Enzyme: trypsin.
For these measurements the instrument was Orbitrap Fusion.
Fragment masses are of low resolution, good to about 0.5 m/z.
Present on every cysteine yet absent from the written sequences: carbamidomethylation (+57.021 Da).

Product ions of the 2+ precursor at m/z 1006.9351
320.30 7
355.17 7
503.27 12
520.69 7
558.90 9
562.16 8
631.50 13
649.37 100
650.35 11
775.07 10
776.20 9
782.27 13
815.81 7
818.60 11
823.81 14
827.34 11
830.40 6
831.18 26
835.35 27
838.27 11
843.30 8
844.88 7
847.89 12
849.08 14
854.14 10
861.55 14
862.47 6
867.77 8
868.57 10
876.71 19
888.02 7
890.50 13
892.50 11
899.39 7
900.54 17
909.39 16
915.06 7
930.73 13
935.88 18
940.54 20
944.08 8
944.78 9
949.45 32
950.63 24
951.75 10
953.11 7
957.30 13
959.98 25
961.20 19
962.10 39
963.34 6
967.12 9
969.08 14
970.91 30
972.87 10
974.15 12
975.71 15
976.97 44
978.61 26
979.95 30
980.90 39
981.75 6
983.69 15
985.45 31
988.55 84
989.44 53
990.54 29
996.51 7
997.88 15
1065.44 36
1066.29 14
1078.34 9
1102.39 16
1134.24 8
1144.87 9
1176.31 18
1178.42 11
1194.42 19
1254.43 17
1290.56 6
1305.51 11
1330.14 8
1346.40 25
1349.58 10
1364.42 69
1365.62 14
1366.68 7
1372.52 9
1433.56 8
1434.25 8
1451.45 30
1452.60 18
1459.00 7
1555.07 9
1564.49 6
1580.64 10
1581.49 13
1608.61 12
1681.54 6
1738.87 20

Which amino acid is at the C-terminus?
Lysine, written K.

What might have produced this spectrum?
{"YVGIEEQEDDGEPFEEK": "almost certain"}

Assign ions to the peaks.
- b3, 320.30
- b5, 562.16
- y5, 649.37
- y5 13C, 650.35
- y7, 835.35
- prec-H2O^2, 997.88
- y9, 1065.44
- y9 13C, 1066.29
- b10, 1178.42
- y10, 1194.42
- y11-NH3, 1305.51
- b12-H2O, 1346.40
- b12, 1364.42
- y12, 1451.45
- y12 13C, 1452.60
- y13, 1580.64
- b14, 1608.61

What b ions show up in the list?
b3, b5, b10, b12 and b14.

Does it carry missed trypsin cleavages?
Missed sites: 0.

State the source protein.
site-specific DNA-methyltransferase (adenine-specific) (B2M23_14865, A0AAC9QVF6), residues 452 to 468.